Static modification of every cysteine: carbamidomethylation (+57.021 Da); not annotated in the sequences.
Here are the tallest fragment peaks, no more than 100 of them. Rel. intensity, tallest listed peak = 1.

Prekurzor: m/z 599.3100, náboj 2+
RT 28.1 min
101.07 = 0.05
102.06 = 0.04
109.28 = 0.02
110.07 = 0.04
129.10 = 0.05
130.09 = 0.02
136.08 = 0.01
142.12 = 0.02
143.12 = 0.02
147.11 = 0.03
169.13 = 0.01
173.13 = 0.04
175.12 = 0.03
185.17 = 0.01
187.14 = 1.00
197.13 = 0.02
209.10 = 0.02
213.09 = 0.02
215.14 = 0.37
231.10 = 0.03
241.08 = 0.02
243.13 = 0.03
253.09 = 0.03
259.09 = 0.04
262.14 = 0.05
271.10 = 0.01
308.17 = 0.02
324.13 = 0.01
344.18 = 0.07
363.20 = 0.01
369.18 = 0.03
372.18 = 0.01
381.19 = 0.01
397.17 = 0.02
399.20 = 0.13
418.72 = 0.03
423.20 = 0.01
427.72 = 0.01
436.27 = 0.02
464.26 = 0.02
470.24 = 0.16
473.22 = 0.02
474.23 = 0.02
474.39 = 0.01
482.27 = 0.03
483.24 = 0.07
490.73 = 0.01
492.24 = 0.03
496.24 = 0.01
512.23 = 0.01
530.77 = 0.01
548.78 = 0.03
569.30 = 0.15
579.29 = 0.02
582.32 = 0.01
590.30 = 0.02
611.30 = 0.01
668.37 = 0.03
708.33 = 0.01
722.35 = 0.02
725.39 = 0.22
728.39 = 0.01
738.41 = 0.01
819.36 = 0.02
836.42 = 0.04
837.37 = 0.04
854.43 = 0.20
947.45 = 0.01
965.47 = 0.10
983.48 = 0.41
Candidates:
1. TLEEGVVAHDK, very strong
Elemental formula: C51H84N14O19 | Monoisotopic mass: 1196.6037 Da | Precursor mass error: +1.4 ppm | Share of listed intensity explained: 86% | Bond coverage: 10 of 10 | Neutral mass: 1196.605 Da
Matched peaks: {"102.06": "immonium E", "110.07": "immonium H", "129.10": "y1-H2O", "130.09": "y1-NH3", "147.11": "y1", "187.14": "a2", "197.13": "b2-H2O", "209.10": "internal AH", "215.14": "b2", "231.10": "internal EE-CO", "241.08": "internal EE-H2O", "243.13": "internal LE", "253.09": "internal HD", "259.09": "internal EE", "262.14": "y2", "324.13": "internal AHD", "344.18": "b3", "363.20": "y7 2+", "372.18": "internal LEE", "381.19": "y3-H2O", "399.20": "y3", "418.72": "y8-H2O 2+", "423.20": "internal VAHD", "427.72": "y8 2+", "470.24": "y4", "473.22": "b4", "483.24": "y9-H2O 2+", "492.24": "y9 2+", "512.23": "b5-H2O", "548.78": "y10 2+", "569.30": "y5", "590.30": "precursor-H2O 2+", "611.30": "b6-H2O", "668.37": "y6", "725.39": "y7", "836.42": "y8-H2O", "854.43": "y8", "965.47": "y9-H2O", "983.48": "y9"}

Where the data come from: Origin (species): Marchantia polymorpha. Experimental condition: run type: fraction series; material: thallus with rhizoids; pooled conditions: Tak-1, Tak-2, Mpfer-1, Mpmri-1; extract: strong cation exchange fractionation; fraction: SCX fraction 7. The peptides come from proteins digested with trypsin. Precursors were fragmented using HCD; instrument: Q Exactive Plus.